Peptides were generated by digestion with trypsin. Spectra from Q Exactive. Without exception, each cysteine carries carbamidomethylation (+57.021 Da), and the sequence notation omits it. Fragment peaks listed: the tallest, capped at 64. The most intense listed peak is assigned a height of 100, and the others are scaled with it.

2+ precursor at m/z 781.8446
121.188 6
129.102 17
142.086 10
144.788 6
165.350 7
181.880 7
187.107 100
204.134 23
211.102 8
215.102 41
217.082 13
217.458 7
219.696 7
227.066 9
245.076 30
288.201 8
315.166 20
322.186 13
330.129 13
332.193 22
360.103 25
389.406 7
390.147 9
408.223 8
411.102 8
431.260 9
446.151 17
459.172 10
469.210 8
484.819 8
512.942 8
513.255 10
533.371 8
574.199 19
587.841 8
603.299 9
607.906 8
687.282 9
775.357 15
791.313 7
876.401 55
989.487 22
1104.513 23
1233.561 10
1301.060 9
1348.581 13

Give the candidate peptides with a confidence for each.
DVDEDITNDDVQGK (near certain)

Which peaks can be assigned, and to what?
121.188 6 ?
129.102 17 y1-H2O
142.086 10 ?
144.788 6 ?
165.350 7 ?
181.880 7 ?
187.107 100 a2
204.134 23 y2
211.102 8 ?
215.102 41 b2
217.082 13 int DE-CO
217.458 7 ?
219.696 7 ?
227.066 9 int DE-H2O
245.076 30 int DE
288.201 8 ?
315.166 20 y3-NH3
322.186 13 ?
330.129 13 b3
332.193 22 y3
360.103 25 int DED
389.406 7 ?
390.147 9 ?
408.223 8 ?
411.102 8 ?
431.260 9 y4
446.151 17 int TNDD
459.172 10 b4
469.210 8 ?
484.819 8 ?
512.942 8 ?
513.255 10 ?
533.371 8 ?
574.199 19 b5
587.841 8 ?
603.299 9 ?
607.906 8 ?
687.282 9 b6
775.357 15 y7
791.313 7 ?
876.401 55 y8
989.487 22 y9
1104.513 23 y10
1233.561 10 y11
1301.060 9 ?
1348.581 13 y12

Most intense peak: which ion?
Peak at m/z 187.107, assigned a2: the first 2 residues (DV), charge 1+, minus CO.

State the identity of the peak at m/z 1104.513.
Peak at m/z 1104.513, assigned y10: the last 10 residues (DITNDDVQGK), charge 1+.